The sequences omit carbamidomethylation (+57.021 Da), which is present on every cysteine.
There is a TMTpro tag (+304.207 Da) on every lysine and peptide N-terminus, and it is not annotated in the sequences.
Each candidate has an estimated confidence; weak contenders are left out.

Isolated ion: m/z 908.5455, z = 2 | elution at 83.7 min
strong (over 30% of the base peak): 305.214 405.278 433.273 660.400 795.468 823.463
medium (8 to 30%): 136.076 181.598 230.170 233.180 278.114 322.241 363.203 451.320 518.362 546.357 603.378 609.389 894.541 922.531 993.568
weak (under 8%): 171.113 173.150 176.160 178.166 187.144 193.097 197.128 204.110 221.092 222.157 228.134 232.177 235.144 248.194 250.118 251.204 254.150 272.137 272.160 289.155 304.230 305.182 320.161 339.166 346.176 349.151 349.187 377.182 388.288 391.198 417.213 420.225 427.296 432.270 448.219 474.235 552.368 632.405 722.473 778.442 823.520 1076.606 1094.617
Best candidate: QLGGYVATIGTK, very strong
Modified residues: only the fixed ones
Chemical formula: C70[13C]14H140N16[15N]4O23
Mass error: +0.7 ppm
Matched intensity: 76%
Backbone bonds with an ion: 11 of 11
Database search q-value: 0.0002
Species: Mus musculus
Labelled peaks:
136.08  imm(Y)
171.11  internal LG
193.10  internal GY-CO
221.09  internal GY
228.13  internal LGG
254.15  internal VAT-H2O
272.16  internal VAT
278.11  internal GGY
305.21  intact tag
320.16  internal GYV
377.18  internal GGYV
391.20  internal LGGY
405.28  a(1)
433.27  b(1)
451.32  y(1)
518.36  a(2)
546.36  b(2)
552.37  y(2)
603.38  b(3)
609.39  y(3)
632.41  a(4)
660.40  b(4)
722.47  y(4)
795.47  a(5)
823.46  b(5)
823.52  y(5)
894.54  a(6)
922.53  b(6)
993.57  b(7)
1076.61  b(8)-H2O
1094.62  b(8)

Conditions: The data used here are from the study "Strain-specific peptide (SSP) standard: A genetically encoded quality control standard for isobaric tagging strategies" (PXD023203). Biological source: Mus musculus. A TMTpro 16-plex reference sample built from liver proteomes of eight genetically divergent mouse strains serves as a standard to measure reporter-ion interference, using peptides carrying strain-specific missense variants. The same mixed standard was injected in triplicate with three acquisition methods (high-resolution MS2, SPS-MS3, real-time-search MS3), each with and without FAIMS ion mobility. Conditions of this sample: material: liver; mixed channels: liver from 8 mouse strains (129S1/SvImJ, A/J, C57BL/6J, CAST/EiJ, NOD/ShiLtJ, NZO/HlLtJ, PWK/PhJ, WSB/EiJ). The proteins underwent trypsin digestion. The instrument was Orbitrap Eclipse, and the fragmentation method was HCD.